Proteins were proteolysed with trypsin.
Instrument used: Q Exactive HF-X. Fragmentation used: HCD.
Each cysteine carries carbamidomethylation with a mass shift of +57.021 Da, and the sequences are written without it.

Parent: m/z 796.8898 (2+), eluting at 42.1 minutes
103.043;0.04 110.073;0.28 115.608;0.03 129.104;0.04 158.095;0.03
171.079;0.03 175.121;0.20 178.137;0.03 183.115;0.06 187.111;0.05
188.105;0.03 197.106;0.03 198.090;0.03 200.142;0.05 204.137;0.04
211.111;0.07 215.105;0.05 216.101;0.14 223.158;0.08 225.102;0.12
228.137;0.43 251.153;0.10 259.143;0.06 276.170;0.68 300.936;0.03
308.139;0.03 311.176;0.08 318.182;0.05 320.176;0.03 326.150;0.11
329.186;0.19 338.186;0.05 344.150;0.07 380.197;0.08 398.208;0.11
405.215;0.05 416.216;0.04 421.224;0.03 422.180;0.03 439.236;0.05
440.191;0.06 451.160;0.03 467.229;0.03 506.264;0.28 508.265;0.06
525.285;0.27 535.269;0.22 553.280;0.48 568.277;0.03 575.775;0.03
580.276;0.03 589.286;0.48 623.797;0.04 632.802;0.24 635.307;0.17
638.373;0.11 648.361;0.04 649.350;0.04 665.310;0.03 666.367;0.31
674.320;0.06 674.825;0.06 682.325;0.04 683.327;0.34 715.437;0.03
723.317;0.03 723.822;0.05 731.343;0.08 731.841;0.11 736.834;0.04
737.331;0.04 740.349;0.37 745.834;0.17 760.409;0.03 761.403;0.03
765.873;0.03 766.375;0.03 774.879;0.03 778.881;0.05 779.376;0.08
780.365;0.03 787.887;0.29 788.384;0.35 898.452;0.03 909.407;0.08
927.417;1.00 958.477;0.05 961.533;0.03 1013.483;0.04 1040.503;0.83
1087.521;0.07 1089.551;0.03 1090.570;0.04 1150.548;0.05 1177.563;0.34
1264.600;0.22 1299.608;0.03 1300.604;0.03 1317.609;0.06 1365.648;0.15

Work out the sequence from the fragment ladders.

The precursor's neutral mass is 1591.765 Da, given m/z 796.8898 and charge 2+.

y ladder, starting at 19.018 for water plus a proton, read from the C-terminus:
y1 175.121: +156.103 = R
y2 276.170: +101.049 = T
y3 405.215: +129.045 = E
y4 506.264: +101.049 = T
y5 635.307: +129.043 = E
y7 927.417: +292.110 = tentatively E + Y, order unknown
y8 1040.503: +113.086 = L/I
y9 1177.563: +137.060 = H
y10 1264.600: +87.037 = S
y11 1365.648: +101.048 = T
Whole peptide (MH+) minus the last y ion: 227.12 = tentatively A + R, or L/I + N, or Q + V, order unknown

b fragments, read from the N-terminus, starting with one proton (1.007):
b2 228.137: +227.130 = tentatively A + R, or L/I + N, or Q + V, order unknown
b3 329.186: +101.049 = T
b4 416.216: +87.030 = S
b5 553.280: +137.064 = H
b6 666.367: +113.087 = L/I
b8 958.477: +292.110 = tentatively E + Y, order unknown
b9 1087.521: +129.044 = E
b11 1317.609: +230.088 = tentatively E + T, order unknown
From the last b ion to the whole peptide (MH+ - H2O): 257.15 = tentatively E + K, or R + T, order unknown

That gives (227.130 Da)TSHL(292.110 Da)ETETR; these steps do not settle the rest. Read L as L or I.

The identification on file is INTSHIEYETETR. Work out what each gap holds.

Gap 227.130 -> IN (227.127)
Gap 292.110 -> EY (292.106)
Its calculated mass is 1591.748 Da, and the precursor gives 1591.765.

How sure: 0.99
What each peak is: 927.417 = y7, 1040.503 = y8, 276.170 = y2, 589.286 = y9^2, 553.280 = b5, 228.137 = b2, 740.349 = y12^2, 788.384 = precursor-NH3^2, 1177.563 = y9, 683.327 = y11^2, 666.367 = b6, 787.887 = precursor-H2O^2, 110.073 = imm. H, 506.264 = y4, 525.285 = a5, 632.802 = y10^2, 535.269 = b5-H2O, 1264.600 = y10, 175.121 = y1, 329.186 = b3, 635.307 = y5, 1365.648 = y11, 216.101 = internal NT, 225.102 = internal SH, 326.150 = internal TSH, 638.373 = a6, 731.841 = y12-NH3^2, 398.208 = b7^2, 251.153 = internal HI, 909.407 = y7-H2O, 380.197 = internal HIE, 311.176 = b3-H2O, 731.343 = y12-H2O^2, 223.158 = internal HI-CO, 211.111 = b2-NH3, 1087.521 = b9, 674.825 = y11-H2O^2 isotope, 674.320 = y11-H2O^2, 259.143 = y2-NH3, 1317.609 = b11, 958.477 = b8, 439.236 = internal TSHI, 200.142 = a2, 338.186 = internal SHI, 405.215 = y3, 648.361 = b6-H2O, 623.797 = y10-H2O^2, 416.216 = b4, 780.365 = y6-H2O, 308.139 = internal TSH-H2O, 158.095 = y1-NH3, 197.106 = internal SH-CO, 188.105 = internal NT-CO, 580.276 = y9-H2O^2, 1300.604 = b11-H2O isotope, 320.176 = internal SHI-H2O, 1299.608 = b11-H2O, 467.229 = internal SHIE, 198.090 = internal NT-H2O